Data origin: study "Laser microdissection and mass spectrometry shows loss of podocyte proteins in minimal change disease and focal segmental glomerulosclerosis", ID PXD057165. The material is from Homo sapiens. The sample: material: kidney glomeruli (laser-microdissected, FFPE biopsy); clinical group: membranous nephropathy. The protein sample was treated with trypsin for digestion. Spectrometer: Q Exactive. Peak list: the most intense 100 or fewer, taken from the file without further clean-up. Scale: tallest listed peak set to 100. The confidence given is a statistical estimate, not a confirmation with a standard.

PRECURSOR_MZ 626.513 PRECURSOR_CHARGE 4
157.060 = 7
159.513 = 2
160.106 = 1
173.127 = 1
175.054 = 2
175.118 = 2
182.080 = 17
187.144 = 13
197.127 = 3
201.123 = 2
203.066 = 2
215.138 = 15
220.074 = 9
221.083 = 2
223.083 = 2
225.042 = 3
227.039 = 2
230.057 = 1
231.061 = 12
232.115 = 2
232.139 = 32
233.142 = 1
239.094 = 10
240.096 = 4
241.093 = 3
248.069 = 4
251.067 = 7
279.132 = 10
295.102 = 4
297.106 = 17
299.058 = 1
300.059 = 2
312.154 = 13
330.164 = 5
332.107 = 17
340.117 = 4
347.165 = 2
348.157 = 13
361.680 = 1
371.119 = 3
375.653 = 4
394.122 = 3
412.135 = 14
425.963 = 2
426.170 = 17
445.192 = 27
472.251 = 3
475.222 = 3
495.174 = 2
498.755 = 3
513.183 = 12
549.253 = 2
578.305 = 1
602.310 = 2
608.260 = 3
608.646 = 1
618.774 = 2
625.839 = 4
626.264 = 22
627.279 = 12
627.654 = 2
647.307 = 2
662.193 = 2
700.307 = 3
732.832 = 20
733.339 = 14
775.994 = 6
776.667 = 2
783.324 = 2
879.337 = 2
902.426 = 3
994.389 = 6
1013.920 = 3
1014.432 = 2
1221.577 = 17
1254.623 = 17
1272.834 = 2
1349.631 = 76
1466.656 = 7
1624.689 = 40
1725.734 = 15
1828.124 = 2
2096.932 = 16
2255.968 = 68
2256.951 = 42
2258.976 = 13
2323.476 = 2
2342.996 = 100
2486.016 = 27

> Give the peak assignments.
175.12 (y1 +R) | 232.14 (y2 +G) | 347.17 (y3 +D) | 475.22 (y4 +Q) | 1221.58 (y10) | 1349.63 (y12 +GA) | 732.83 (y13^2+ +D) | 1624.69 (y14 +C[Carbamidomethyl]) | 1725.73 (y15 +T) | 2255.97 (y19) | 2343.00 (y20 +S) | 248.07 (b2 +C[Carbamidomethyl]S) | 340.12 (b5^2+ +C[Carbamidomethyl]DR) | 879.34 (b7 +VT) | 230.06 (b2-H2O) | 662.19 (b5-NH3) | 220.07 (a2) | 173.13 (int VT-CO) | 197.13 (int PV) | 201.12 (int VT) | 472.25 (int DRVT) | 233.14 (y2 isotope) | 733.34 (y13^2+ isotope)

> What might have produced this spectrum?
C[Carbamidomethyl]SC[Carbamidomethyl]DRVTC[Carbamidomethyl]DGAYRPVC[Carbamidomethyl]AQDGR
Conf.: 99%
Lower-ranked matches: n/a